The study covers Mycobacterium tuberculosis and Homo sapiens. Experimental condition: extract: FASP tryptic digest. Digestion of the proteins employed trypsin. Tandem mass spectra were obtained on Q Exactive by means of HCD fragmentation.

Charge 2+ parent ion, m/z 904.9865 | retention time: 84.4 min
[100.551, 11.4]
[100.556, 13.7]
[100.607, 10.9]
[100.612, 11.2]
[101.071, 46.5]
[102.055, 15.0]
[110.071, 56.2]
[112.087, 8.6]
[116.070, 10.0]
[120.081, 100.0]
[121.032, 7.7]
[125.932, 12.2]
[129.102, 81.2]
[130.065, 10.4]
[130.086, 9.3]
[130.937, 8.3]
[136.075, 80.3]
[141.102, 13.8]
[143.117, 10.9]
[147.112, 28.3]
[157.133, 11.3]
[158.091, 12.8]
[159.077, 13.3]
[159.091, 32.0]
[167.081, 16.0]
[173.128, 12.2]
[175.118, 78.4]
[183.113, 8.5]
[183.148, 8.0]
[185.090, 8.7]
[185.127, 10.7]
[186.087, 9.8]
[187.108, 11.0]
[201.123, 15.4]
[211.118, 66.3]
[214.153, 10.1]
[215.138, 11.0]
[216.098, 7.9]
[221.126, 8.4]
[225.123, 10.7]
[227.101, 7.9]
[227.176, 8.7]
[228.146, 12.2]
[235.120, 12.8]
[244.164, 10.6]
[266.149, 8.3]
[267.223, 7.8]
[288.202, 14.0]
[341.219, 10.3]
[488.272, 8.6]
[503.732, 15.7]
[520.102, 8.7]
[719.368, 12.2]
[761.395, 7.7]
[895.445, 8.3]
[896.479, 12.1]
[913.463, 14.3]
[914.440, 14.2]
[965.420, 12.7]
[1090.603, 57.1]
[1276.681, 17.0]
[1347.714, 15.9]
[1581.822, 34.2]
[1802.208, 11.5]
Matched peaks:
| m/z | ion |
|---|---|
| 175.12 | y1 +R |
| 288.20 | y2 +L |
| 1090.60 | y9 |
| 1276.68 | y10 +W |
| 1347.71 | y11 +A |
| 1581.82 | y13 +PH |
| 228.15 | b2 +AR |
| 719.37 | b6 |
| 761.40 | b13²⁺ |
| 158.09 | y1-NH3 |
| 488.27 | y8-H2O²⁺ |
| 211.12 | b2-NH3 |
| 896.48 | precursor-NH3²⁺ |
| 173.13 | int(SL-CO) |
| 183.11 | int(SL-H2O) |
| 187.11 | int(VS) |
| 201.12 | int(SL) |
| 235.12 | int(PH) |
| 101.07 | imm(Q) |
| 110.07 | imm(H) |
| 112.09 | imm(R-NH3) |
| 120.08 | imm(F) |
| 159.09 | imm(W) |
Suggested sequence: ARPHAWPFMVSLQLR
Probability: 90%
Mods: none
Formula: C84H129N25O18S
Calculated monoisotopic mass: 1807.9668 Da
Mass error: -4.6 ppm
Taxon: Homo sapiens
Order not fixed by the main ion series: A1-R2, P3-H4, P7-Q13